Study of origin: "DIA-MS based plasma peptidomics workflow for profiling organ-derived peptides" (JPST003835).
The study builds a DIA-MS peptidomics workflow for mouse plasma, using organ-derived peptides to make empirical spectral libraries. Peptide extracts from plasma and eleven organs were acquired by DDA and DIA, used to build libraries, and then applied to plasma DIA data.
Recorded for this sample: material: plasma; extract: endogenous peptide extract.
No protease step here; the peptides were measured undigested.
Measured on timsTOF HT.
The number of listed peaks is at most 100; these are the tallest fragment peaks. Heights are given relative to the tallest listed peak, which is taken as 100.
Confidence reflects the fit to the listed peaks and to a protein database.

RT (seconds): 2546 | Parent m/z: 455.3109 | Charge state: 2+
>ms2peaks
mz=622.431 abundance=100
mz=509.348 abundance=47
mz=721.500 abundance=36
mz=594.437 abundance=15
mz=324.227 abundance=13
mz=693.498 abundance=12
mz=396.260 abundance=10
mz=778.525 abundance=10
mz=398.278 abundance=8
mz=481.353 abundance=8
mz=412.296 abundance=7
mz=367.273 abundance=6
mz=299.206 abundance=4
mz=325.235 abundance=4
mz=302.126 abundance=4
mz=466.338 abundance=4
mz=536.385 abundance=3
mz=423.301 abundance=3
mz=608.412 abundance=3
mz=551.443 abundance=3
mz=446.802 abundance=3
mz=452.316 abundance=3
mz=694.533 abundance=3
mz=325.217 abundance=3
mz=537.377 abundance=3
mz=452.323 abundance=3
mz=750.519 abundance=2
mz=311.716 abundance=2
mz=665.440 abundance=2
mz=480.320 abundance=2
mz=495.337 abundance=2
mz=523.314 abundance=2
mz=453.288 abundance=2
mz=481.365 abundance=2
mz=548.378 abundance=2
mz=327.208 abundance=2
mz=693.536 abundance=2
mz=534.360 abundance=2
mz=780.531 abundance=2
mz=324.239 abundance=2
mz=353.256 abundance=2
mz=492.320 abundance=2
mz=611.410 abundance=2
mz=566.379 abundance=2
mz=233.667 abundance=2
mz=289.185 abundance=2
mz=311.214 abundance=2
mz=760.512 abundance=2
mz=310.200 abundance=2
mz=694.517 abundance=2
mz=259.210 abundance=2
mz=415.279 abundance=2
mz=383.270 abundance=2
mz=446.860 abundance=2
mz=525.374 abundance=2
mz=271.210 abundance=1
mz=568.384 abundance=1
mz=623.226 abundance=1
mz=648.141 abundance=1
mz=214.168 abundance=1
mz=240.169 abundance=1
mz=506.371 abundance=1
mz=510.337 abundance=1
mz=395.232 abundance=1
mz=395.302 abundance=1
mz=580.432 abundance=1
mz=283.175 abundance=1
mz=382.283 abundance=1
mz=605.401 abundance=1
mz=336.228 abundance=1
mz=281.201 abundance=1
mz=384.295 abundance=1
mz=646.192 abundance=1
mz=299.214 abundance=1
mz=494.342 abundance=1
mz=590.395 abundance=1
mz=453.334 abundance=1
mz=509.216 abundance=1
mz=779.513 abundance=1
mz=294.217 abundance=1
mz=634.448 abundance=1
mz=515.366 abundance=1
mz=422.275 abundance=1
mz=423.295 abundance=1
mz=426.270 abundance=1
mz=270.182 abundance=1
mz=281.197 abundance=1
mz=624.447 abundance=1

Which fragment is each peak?
y6	611.410
b3 +KGI	299.206
b4 +P	396.260
b5 +I	509.348
b6 +L	622.431
b6 2+	311.716
b7 +V	721.500
b8 +G	778.525
y3-H2O	270.182
b3-H2O	281.197
b5-NH3	492.320
b6-NH3	605.401
b8-H2O	760.512
a3	271.210
a5	481.353
a6	594.437
a7	693.498
a8	750.519
precursor-NH3 2+	446.802
internal IPI	324.227
internal PILV	423.295
internal PILVG	480.320

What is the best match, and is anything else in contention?
KGIPILVGL (high, 98%)

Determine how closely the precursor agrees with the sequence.
Calc. m/z 455.3102, error +1.5 ppm.

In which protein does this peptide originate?
Catenin delta-1 (Ctnnd1, P30999), residues 408 to 416 (other genes whose proteins hold it: 2).

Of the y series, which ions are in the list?
y6.